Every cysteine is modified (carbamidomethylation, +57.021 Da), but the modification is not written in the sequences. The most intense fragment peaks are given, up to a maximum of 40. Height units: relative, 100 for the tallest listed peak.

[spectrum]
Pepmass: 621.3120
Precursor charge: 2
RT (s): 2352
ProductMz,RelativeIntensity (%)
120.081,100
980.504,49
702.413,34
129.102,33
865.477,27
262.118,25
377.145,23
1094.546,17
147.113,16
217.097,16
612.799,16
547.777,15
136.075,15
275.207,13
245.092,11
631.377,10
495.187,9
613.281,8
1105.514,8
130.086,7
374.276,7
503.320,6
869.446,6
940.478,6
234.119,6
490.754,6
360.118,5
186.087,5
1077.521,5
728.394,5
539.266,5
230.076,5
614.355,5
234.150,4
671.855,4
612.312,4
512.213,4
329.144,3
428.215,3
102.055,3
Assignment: FNDYAQEVKK
Reliability: 0.99
Lower-ranked matches: nothing close
Monoisotopic mass: 1240.6088 Da
Precursor error: +0.5 ppm
Bond coverage: 9 of 9
Protein match: Threonine--tRNA ligase (thrS, A0A6N2RVF7)
Residues: 558-567
Observed mass: 1240.609 Da
Order not fixed by the main ion series: none
Fragment matches: Imm-F (120.081) | y8 (980.504) | y6 (702.413) | y1-H2O (129.102) | y7 (865.477) | b2 (262.118) | b3 (377.145) | y9 (1094.546) | y1 (147.113) | p-NH3²⁺ (612.799) | y9²⁺ (547.777) | Imm-Y (136.075) | y2 (275.207) | b2-NH3 (245.092) | y5 (631.377) | y1-NH3 (130.086) | y3 (374.276) | y4 (503.320) | y8²⁺ (490.754) | b3-NH3 (360.118) | y9-NH3²⁺ (539.266) | ND internal (230.076) | y5-NH3 (614.355) | AQE internal (329.144) | AQEV internal (428.215) | Imm-E (102.055)

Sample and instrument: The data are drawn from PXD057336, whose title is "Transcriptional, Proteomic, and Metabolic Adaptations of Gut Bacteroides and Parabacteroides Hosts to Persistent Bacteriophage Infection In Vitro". Protease: trypsin. Spectra from Orbitrap Exploris 480, fragmentation method HCD.